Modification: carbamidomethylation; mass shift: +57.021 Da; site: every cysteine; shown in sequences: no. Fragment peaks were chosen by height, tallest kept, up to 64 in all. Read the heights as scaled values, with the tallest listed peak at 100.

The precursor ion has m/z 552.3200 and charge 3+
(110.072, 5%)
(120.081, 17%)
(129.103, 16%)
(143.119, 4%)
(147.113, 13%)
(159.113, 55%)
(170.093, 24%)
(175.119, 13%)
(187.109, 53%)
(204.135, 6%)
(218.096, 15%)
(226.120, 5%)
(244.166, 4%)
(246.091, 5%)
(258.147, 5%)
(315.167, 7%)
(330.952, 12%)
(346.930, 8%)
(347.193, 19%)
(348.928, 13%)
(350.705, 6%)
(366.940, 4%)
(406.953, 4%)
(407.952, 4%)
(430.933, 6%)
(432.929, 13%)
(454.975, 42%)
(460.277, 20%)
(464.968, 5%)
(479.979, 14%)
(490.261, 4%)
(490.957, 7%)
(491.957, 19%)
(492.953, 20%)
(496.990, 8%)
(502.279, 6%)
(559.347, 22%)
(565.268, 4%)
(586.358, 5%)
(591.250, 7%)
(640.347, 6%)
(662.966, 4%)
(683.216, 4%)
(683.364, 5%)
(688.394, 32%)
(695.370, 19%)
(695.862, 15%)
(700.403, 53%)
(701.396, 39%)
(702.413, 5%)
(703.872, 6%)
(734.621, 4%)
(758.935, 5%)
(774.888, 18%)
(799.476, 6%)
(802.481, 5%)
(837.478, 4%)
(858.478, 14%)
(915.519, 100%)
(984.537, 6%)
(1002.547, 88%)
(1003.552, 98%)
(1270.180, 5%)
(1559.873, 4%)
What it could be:
* [Acetyl]-LELRVSGGLEVLAEK: 0.99
Modifications: acetylation on the N-terminus | Elemental formula: C73H127N19O24 | Theoretical neutral mass: 1653.9301 Da | Intensity explained: 40% | Source protein: Putative uncharacterized protein ANP32CP (ANP32CP, O43423) | Position in protein: 68-82 | Precursor neutral mass: 1653.938 Da | Order not fixed by the main ion series: L1-V5, G7-L9, A13-E14
Identified fragments:
  129.103 y1-H2O+
  147.113 y1+
  258.147 y2-H2O+
  315.167 internal-SGGL
  347.193 y3+
  460.277 y4+
  559.347 y5+
  688.394 y6+
  915.519 y9+
  984.537 y10-H2O+
  1002.547 y10+
  1003.552 y10+ iso1

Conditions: The sample under study is from Homo sapiens. The digest was prepared with trypsin. Dissociation method: HCD.